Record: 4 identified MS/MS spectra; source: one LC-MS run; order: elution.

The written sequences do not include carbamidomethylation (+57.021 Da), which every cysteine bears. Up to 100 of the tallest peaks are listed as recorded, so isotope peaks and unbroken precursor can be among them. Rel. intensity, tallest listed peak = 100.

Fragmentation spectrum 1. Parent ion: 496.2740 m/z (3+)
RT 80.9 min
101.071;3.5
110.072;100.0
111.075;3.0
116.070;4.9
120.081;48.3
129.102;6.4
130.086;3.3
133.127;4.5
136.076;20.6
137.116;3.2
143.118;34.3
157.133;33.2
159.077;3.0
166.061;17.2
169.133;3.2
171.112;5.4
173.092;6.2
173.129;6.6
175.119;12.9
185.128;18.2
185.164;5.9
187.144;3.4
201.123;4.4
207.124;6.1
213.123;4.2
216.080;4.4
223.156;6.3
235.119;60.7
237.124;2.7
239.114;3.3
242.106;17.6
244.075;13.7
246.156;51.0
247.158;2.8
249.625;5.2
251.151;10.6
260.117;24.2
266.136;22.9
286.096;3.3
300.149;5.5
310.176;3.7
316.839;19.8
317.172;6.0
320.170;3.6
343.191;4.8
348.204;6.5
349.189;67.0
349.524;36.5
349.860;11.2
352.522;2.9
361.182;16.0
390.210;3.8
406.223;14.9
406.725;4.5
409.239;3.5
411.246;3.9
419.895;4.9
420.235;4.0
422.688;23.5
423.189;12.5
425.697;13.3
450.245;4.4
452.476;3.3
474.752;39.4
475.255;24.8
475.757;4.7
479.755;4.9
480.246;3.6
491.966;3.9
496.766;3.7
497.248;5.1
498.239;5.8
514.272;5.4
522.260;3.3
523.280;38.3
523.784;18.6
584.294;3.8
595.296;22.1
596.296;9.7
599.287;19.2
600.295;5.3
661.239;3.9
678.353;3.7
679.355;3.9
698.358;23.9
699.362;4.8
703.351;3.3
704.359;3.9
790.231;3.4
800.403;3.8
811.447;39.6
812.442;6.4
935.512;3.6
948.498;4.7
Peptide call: [+42.0106]-TKGIPHLVTHDAR [firm]
Molecular formula: C65H107N21O19
What each peak is:
imm H: 110.072
imm H M+1: 111.075
a1: 116.070
y1: 175.119
b4-NH3++: 213.123
y2: 246.156
y2 M+1: 247.158
y4++: 249.625
y5++: 300.149
int. IPH: 348.204
y3: 361.182
y7++: 406.223
y7++ M+1: 406.725
y8++: 474.752
y8++ M+1: 475.255
y8++ M+2: 475.757
y4: 498.239
y9-H2O++: 514.272
y9++: 523.280
y9++ M+1: 523.784
y5: 599.287
y5 M+1: 600.295
y6: 698.358
y6 M+1: 699.362
y7: 811.447
y8: 948.498

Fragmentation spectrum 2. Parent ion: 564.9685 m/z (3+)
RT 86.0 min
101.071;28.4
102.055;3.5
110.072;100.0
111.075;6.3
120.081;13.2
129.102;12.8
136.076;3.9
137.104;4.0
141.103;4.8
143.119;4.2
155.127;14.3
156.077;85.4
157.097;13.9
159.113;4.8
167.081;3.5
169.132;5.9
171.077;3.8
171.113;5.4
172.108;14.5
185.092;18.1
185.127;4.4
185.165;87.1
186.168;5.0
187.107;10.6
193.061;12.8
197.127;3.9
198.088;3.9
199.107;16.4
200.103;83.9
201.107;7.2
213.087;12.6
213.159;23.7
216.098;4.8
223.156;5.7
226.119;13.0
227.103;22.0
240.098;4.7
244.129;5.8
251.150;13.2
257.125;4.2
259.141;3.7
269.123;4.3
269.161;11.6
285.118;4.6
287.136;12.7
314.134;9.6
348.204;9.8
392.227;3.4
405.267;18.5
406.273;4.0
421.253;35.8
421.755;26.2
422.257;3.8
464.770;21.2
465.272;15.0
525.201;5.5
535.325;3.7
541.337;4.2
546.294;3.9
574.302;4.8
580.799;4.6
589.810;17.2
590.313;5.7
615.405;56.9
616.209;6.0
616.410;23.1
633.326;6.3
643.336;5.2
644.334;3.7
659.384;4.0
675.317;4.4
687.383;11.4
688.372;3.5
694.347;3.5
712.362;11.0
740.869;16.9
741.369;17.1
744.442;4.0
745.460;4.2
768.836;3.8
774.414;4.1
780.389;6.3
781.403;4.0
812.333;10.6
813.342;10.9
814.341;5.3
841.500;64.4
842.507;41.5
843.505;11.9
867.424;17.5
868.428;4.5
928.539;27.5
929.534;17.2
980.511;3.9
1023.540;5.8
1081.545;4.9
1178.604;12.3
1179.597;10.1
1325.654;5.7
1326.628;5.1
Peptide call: VLGGTSPTLSHSSSLLH [firm]
Molecular formula: C73H121N21O25
What each peak is:
imm H: 110.072
imm H M+1: 111.075
y1: 156.077
a2: 185.165
a2 M+1: 186.168
int. GGT-H2O: 198.088
b2: 213.159
int. GGT: 216.098
y2-H2O: 251.150
y2: 269.161
y11-H2O++: 580.799
y11++: 589.810
y11++ M+1: 590.313
y12++: 633.326
y6: 643.336
y6 M+1: 644.334
y14++: 712.362
y15++: 740.869
y15++ M+1: 741.369
y7: 780.389
y8: 867.424
y8 M+1: 868.428
y9: 980.511
y10: 1081.545
y11: 1178.604

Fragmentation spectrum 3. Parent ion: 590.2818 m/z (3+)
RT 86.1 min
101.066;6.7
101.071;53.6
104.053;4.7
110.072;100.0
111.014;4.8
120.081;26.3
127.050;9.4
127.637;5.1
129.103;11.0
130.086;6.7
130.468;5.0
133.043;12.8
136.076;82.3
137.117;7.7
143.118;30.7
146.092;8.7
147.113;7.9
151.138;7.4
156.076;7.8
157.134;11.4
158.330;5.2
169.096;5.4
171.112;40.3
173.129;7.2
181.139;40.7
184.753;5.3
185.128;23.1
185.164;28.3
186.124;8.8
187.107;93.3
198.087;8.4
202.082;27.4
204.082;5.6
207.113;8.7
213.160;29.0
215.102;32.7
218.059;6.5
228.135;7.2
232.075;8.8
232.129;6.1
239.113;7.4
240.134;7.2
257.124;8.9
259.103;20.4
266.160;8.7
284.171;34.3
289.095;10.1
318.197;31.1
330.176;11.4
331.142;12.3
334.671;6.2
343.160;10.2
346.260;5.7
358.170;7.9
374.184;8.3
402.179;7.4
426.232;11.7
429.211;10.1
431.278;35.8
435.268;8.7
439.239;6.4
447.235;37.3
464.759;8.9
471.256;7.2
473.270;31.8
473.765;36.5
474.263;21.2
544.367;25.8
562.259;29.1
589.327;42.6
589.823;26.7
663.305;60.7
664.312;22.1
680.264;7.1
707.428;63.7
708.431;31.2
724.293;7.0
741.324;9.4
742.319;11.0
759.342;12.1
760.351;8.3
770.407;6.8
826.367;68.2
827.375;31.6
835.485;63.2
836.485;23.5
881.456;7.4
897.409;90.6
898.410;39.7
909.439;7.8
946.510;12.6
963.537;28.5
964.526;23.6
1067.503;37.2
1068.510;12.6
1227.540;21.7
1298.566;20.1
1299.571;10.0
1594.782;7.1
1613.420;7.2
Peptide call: LGSNVACGLAYTDYHK [firm]
Molecular formula: C77H117N21O25S
What each peak is:
imm H: 110.072
y1-H2O: 129.103
y1-NH3: 130.086
imm C(cam): 133.043
imm Y: 136.076
a2: 143.118
y1: 147.113
b2: 171.112
b3-H2O: 240.134
int. GSN: 259.103
y2-H2O: 266.160
y2: 284.171
int. ACG: 289.095
int. VAC: 331.142
int. GSNV: 358.170
int. ACGL: 402.179
y3: 447.235
b5: 471.256
y4: 562.259
y5: 663.305
y5 M+1: 664.312
b8-H2O: 741.324
b8-NH3: 742.319
b8: 759.342
b8 M+1: 760.351
y6: 826.367
y6 M+1: 827.375
y7: 897.409
y7 M+1: 898.410
y9: 1067.503
y9 M+1: 1068.510
y10: 1227.540
y11: 1298.566
y11 M+1: 1299.571

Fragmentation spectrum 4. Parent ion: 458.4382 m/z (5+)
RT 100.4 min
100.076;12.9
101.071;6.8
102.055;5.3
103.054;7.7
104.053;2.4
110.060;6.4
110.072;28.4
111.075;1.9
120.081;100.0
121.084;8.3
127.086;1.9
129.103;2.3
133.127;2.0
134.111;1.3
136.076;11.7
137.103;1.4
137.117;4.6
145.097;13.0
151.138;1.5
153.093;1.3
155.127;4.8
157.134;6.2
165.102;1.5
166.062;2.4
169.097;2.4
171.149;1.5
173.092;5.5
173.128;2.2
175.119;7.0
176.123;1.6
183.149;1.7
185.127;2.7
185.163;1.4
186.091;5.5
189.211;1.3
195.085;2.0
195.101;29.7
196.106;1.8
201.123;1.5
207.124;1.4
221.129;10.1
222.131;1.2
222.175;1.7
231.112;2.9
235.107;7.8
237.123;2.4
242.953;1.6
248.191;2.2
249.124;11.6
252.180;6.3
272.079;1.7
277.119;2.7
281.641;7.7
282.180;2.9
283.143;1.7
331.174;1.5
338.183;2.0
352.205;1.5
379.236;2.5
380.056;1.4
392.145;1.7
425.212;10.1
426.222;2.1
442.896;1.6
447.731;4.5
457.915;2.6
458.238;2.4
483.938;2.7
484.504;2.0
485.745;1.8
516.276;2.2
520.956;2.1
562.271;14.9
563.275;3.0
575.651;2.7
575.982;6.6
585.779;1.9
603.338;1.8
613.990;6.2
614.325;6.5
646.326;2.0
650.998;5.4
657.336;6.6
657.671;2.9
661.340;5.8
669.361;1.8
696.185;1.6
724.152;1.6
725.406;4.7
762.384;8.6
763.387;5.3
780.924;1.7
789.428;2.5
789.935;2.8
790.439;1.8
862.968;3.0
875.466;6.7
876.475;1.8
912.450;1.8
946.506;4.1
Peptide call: ATFEDFQIRPHALTVHSYR [firm]
Molecular formula: C104H154N30O29
What each peak is:
imm Q: 101.071
imm E: 102.055
imm H: 110.072
imm H M+1: 111.075
imm F: 120.081
imm F M+1: 121.084
imm Y: 136.076
a2: 145.097
int. AL-CO: 157.134
b2: 173.092
int. TV-CO: 173.128
y1: 175.119
y1 M+1: 176.123
int. AL: 185.127
int. TV: 201.123
int. TF-CO: 221.129
int. TF-CO M+1: 222.131
int. TF-H2O: 231.112
int. TF: 249.124
int. FE: 277.119
y4++: 281.641
y5++: 331.174
y2: 338.183
int. FED: 392.145
y3: 425.212
y12+++: 483.938
y4: 562.271
y4 M+1: 563.275
y14+++: 575.651
y15+++: 613.990
y15+++ M+1: 614.325
b17+++: 650.998
y5: 661.340
y12++: 725.406
y6: 762.384
precursor+++: 763.387
y13-NH3++: 780.924
y13++: 789.428
y13++ M+1: 789.935
y13++ M+2: 790.439
y14++: 862.968
y7: 875.466
y7 M+1: 876.475
y8: 946.506

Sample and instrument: Taxon: Homo sapiens. Experimental condition: material: cultured cells; method: SILAC triplex (light, medium, heavy), Q Exactive HCD DDA; mixed cell types: embryonic stem cells, embryonic stem cell-derived MSC, bone marrow-derived MSC; extract: cytosolic protein fraction; fraction: 9. How were the ions fragmented? By HCD.